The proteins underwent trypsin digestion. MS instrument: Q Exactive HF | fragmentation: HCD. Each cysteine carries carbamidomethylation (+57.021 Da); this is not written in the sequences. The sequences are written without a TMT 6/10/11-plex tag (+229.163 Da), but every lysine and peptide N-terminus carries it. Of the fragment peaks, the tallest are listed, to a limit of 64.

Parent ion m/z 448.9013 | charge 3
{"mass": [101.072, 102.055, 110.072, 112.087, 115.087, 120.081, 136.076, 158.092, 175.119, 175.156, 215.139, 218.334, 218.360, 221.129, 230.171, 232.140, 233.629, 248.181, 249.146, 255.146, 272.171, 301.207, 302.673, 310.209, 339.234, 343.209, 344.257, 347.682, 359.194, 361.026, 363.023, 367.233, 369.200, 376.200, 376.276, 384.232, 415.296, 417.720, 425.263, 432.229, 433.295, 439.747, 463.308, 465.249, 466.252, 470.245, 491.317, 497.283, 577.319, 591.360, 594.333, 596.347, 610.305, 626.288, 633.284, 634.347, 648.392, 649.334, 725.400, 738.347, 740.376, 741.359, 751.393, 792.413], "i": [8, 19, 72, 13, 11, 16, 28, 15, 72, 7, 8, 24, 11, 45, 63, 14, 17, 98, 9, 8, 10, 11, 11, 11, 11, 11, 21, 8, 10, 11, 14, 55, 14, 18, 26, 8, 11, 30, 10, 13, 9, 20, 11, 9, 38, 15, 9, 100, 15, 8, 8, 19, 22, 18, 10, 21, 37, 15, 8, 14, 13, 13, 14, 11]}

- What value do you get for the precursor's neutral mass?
  1343.682 Da = 3 × (m/z − 1.00728).

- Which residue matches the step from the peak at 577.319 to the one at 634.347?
  For a gap of 57.028, the match is glycine (G), with residue mass 57.021.

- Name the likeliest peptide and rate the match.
  AFEGTGSPHGR - 0.99

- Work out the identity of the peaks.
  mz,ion
102.055,imm. E
110.072,imm. H
112.087,imm. R-NH3
120.081,imm. F
158.092,y1-NH3
175.119,y1
230.171,cleaved tag
232.140,y2
233.629,y4++
301.207,b1
369.200,y3
466.252,y4
577.319,b3
610.305,y6
634.347,b4
792.413,b6

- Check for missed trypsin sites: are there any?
  None were missed.